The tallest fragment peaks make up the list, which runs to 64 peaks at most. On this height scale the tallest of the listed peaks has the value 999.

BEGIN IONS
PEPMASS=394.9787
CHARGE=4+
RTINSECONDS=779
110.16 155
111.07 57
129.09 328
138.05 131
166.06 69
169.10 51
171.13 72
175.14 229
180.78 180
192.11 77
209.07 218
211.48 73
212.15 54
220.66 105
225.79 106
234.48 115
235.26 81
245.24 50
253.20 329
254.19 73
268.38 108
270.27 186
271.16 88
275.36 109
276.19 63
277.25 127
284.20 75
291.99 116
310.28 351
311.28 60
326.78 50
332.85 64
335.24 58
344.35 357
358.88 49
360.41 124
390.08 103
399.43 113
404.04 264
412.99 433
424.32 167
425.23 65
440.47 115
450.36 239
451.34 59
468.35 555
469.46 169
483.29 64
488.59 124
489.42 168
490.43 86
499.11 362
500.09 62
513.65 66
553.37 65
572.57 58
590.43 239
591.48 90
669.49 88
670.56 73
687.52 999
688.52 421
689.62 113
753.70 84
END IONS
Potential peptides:
#1 IRPTITAHPTEGKR, 99%
Modifications: none
Precursor mass error: +0.7 ppm
Explained intensity: 51%
Protein match: Phosphoenolpyruvate carboxylase (ppc, A0A1S1P929)
Species: Methylorubrum extorquens
Neutral mass: 1575.886 Da
Labelled peaks:
687.52,y_6
468.35,b_4
412.99,y_7^2
688.52,y_6 isotope
499.11,y_9^2
344.35,y_6^2
590.43,y_5
450.36,b_4-18
175.14,y_1
270.27,b_2
180.78,y_3^2
469.46,b_4 isotope
489.42,y_4
110.16,immonium H
360.41,y_3
591.48,y_5 isotope
669.49,y_6-18
753.70,b_7
245.24,y_4^2

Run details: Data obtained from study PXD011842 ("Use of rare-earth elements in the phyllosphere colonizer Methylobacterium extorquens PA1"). The sample was taken from Methylorubrum extorquens PA1. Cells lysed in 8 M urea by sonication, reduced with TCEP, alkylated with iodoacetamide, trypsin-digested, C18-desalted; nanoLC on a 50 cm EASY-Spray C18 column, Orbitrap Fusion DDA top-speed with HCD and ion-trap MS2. Conditions of this sample: strain: PA1; material: bacterial cells. Cleaved with trypsin. The peptide ions were fragmented by HCD; the mass spectrometer was Orbitrap Fusion. MS2 resolution: low (0.5 m/z tolerance).